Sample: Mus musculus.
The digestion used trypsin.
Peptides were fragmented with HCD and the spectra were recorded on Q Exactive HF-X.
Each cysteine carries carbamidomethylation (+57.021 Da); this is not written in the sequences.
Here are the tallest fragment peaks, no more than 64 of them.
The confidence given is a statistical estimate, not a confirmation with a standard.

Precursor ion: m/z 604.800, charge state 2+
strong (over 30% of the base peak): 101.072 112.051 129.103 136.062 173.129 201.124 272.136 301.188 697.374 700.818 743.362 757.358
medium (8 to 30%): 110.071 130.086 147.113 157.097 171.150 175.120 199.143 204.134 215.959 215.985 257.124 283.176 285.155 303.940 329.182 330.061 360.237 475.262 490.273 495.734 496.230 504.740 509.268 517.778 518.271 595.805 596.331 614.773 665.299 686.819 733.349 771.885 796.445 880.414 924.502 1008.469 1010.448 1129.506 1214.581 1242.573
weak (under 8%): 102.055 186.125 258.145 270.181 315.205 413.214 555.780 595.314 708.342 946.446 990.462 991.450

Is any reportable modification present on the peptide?
Yes, specifically deamidation on N7.

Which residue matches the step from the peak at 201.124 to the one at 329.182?
Gap 128.058: glutamine (Q), residue mass 128.059.

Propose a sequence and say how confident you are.
TVQFEEN[Deamidated]GRK 98%

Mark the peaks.
- 101.072: immonium Q
- 102.055: immonium E
- 129.103: y1-H2O
- 130.086: y1-NH3
- 147.113: y1
- 173.129: a2
- 201.124: b2
- 301.188: a3
- 329.182: b3
- 360.237: y3
- 475.262: y4
- 495.734: y8-H2O++
- 496.230: y8-NH3++
- 504.740: y8++
- 733.349: y6
- 880.414: y7
- 990.462: y8-H2O
- 991.450: y8-NH3
- 1008.469: y8

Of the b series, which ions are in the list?
b2 and b3.